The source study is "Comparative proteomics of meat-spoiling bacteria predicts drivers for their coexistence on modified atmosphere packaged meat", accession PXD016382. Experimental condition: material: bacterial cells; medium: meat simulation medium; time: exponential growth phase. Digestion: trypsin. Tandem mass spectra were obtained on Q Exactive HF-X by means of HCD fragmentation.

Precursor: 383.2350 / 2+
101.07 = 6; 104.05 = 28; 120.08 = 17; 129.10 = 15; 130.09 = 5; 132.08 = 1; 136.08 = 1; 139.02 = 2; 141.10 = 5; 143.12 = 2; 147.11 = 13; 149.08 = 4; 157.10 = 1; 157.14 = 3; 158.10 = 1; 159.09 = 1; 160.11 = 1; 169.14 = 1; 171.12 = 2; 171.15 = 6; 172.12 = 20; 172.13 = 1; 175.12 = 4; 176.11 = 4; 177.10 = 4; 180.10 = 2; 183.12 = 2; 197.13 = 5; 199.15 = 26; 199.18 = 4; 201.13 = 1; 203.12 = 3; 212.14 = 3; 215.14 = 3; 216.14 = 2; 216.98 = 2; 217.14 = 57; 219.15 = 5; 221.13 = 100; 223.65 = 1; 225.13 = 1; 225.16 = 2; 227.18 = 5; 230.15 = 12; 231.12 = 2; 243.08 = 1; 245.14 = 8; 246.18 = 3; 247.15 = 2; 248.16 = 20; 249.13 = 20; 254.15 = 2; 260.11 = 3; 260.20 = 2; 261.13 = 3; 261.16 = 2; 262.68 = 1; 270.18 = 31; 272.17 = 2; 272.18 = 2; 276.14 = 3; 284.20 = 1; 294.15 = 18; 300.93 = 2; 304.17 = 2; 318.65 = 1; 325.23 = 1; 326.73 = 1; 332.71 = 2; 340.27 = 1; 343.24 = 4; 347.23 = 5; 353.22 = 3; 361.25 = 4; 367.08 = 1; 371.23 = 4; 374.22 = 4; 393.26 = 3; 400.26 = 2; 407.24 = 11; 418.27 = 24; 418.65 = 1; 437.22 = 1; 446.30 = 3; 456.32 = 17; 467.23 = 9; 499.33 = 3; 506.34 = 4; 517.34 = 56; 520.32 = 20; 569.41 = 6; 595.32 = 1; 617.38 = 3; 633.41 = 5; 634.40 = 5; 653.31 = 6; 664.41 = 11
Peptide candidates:
1. TFVGLTK [99%]
Mods: none | Elemental formula: C36H60N8O10 | Calculated mass: 764.4432 Da | Mass error: +15.9 ppm | Backbone bonds with an ion: 6 of 6 | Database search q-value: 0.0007 | Protein match: P-type Ca(2+) transporter (RAK27_13130, A0AAW9K151) | Position in protein: 4-10 | Protein's organism: Carnobacterium maltaromaticum | Neutral mass: 764.455 Da | Residues whose order the peaks leave open: none
Fragment matches:
mz,ion
221.13,a2
517.34,y5
270.18,VGL internal
418.27,y4
249.13,b2
248.16,y2
120.08,immonium F
129.10,y1-H2O
147.11,y1
230.15,y2-H2O
664.41,y6
130.09,y1-NH3
197.13,LT-H2O internal
219.15,FV-CO internal
343.24,y3-H2O
361.25,y3
371.23,VGLT internal
499.33,y5-H2O
215.14,LT internal
143.12,GL-CO internal
247.15,FV internal
171.12,GL internal
304.17,FVG internal
231.12,b2-H2O
400.26,y4-H2O
272.17,GLT internal
254.15,GLT-H2O internal
332.71,y6++
201.13,y4-NH3++
157.10,VG internal